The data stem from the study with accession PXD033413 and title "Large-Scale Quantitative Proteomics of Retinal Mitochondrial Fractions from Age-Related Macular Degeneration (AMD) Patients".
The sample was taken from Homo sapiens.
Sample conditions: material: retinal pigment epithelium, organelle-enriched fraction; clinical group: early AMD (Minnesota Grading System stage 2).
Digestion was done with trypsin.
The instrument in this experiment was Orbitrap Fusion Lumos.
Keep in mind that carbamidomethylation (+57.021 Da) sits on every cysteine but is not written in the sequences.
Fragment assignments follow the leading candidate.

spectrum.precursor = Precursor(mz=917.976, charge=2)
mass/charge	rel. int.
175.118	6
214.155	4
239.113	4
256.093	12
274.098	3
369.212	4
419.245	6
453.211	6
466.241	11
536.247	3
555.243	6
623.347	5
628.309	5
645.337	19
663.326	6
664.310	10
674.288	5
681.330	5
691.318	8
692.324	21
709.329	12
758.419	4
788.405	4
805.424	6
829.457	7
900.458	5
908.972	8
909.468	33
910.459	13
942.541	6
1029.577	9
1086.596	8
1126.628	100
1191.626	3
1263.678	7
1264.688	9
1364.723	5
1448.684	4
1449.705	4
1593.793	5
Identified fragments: y1 (175.118); y3 (419.245); y5 (645.337); y6 (758.419); y7 (829.457); y8 (942.541); y9 (1029.577); y10 (1126.628); y11 (1263.678); y12 (1364.723); y14 (1593.793); b6 (709.329); y5-17 (628.309); y11-18(2+) (623.347); y14-18(2+) (788.405); b4-18 (453.211); b5-17 (555.243); b6-18 (691.318); a2 (214.155); a6 (681.330); p-18(2+) (908.972); p-17(2+) (909.468); int TH (239.113); int PSLA (369.212); y11+i (1264.688)
First choice: QLNDTHPSLAIPELMR
Est. probability: 99%
Modified residues: none | Elemental formula: C79H131N23O25S | Theoretical neutral mass: 1833.9407 Da | Matched intensity: 71% | Precursor neutral mass: 1833.937 Da | Termini: one end was not made by the enzyme | Stretches of unproven order: Q1-L2, N3-D4, P12-E13, L14-M15